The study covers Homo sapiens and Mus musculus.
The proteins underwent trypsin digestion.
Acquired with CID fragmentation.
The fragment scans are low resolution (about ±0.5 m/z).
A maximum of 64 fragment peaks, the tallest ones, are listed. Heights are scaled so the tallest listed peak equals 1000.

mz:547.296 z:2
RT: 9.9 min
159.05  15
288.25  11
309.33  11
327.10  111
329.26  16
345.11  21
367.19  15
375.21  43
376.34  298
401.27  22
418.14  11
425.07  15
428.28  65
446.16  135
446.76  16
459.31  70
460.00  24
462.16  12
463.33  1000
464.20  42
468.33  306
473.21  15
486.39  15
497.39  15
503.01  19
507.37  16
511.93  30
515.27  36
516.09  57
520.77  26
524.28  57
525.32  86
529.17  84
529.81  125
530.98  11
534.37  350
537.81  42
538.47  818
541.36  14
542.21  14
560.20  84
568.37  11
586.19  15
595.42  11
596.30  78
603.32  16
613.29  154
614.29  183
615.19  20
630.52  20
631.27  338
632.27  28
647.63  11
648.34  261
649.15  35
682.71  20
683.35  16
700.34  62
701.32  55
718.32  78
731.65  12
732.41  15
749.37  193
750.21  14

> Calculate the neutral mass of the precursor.
Subtract 1.00728 from the m/z and multiply the result by 2: 1092.577 Da.

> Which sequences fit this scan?
ASWTNASK(+229.16)
Match confidence: 99%

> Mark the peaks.
  463.33 y2
  538.47 p-18(2+)
  534.37 y3
  631.27 b6
  468.33 y6(2+)
  376.34 y1
  648.34 y4
  749.37 y5
  614.29 b6-17
  613.29 b6-18
  446.16 b4
  327.10 b3-18
  560.20 b5
  718.32 b7
  428.28 b4-18
  700.34 b7-18
  375.21 y5(2+)
  464.20 y2 13C
  649.15 y4 13C
  511.93 y7(2+)
  632.27 b6 13C
  345.11 b3
  615.19 b6-17 13C
  750.21 y5 13C

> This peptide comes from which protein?
Ubiquitin carboxyl-terminal hydrolase 9X (USP9X, Q93008, Homo sapiens), residues 474 to 481 (not unique: other genes encoding it, 3).